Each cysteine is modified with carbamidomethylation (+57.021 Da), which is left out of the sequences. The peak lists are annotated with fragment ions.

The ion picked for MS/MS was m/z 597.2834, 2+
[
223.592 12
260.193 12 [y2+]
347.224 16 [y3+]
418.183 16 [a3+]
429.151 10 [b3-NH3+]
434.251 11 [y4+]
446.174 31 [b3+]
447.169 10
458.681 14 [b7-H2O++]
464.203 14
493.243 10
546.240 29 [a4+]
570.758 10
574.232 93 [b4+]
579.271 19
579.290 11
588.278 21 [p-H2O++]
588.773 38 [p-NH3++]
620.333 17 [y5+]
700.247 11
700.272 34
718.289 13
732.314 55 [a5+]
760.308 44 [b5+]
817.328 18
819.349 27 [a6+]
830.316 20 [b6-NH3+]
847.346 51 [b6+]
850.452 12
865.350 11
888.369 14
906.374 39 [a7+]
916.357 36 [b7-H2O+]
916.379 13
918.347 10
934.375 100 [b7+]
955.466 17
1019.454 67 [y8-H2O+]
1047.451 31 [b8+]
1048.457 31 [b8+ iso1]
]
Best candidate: RCEQWSSLK
ID confidence: 0.99
Modified residues: only the fixed ones; Calculated monoisotopic mass: 1192.5659 Da; Error: -11.4 ppm; Intensity explained: 77%; Backbone bonds with an ion: 6 of 8

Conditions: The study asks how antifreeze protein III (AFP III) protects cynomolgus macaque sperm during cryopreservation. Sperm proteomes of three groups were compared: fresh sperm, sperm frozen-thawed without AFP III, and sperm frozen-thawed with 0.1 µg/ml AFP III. Sample details: organism: Macaca fascicularis; material: sperm. The digest was prepared with trypsin. MS/MS acquired on timsTOF Pro.